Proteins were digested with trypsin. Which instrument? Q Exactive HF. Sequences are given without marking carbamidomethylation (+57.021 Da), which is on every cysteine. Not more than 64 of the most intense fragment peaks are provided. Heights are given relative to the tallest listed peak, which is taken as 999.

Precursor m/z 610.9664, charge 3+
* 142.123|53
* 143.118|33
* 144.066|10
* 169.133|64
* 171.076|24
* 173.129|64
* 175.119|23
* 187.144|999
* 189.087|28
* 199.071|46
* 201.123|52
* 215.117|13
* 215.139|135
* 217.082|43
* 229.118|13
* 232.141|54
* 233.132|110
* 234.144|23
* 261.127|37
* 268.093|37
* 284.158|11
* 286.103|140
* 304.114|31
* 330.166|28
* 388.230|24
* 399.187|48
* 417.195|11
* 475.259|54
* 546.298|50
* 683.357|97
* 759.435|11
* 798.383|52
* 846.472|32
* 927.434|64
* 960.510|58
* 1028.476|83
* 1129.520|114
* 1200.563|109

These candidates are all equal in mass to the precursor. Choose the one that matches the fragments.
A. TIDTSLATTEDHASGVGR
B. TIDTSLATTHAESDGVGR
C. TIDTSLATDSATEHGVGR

Candidate A. Matching the b and y ions to the spectrum gives 13 for A, 9 for B and 8 for C.

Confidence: 98%
Peak identities:
187.144 → a2
286.103 → int. DTS-H2O
215.139 → b2
1129.520 → y11
1200.563 → y12
683.357 → y7
1028.476 → y10
927.434 → y9
173.129 → int. SL-CO
232.141 → y2
475.259 → y5
798.383 → y8
201.123 → int. SL
546.298 → y6
199.071 → int. DT-H2O
217.082 → int. DT
304.114 → int. DTS
330.166 → b3
189.087 → int. TS
171.076 → int. TS-H2O
388.230 → y4
175.119 → y1
229.118 → int. ID
417.195 → int. IDTS